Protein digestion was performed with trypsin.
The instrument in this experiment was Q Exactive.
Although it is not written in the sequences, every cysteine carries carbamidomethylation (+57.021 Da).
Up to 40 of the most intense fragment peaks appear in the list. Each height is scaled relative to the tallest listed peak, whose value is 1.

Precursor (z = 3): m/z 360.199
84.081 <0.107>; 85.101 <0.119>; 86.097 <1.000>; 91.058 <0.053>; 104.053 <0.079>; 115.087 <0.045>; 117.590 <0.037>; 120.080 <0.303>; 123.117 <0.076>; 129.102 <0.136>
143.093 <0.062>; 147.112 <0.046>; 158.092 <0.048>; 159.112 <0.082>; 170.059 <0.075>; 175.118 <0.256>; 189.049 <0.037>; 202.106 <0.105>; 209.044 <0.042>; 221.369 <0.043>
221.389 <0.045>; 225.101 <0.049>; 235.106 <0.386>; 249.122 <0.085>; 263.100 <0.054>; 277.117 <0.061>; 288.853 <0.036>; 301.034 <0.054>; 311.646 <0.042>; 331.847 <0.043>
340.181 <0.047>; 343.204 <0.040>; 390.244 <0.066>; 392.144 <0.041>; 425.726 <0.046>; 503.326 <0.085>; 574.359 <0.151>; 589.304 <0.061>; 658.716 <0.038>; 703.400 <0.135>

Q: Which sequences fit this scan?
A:
- IDFEALSKR | 0.99

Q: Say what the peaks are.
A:
y(1)	175.12
y(3)	390.24
y(4)	503.33
y(5)	574.36
y(6)	703.40
y(1)-NH3	158.09
y(6)-H2O++	343.20
internal-DF-CO	235.11
internal-FE-CO	249.12
internal-DF	263.10
internal-FE	277.12
internal-DFE	392.14
imm. K-NH3	84.08
imm. L/I	86.10
imm. F	120.08

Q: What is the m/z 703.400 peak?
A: mz=703.400; ion=y(6); description=the last 6 residues (EALSKR), charge 1+

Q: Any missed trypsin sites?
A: Count: 1. Location: after K8.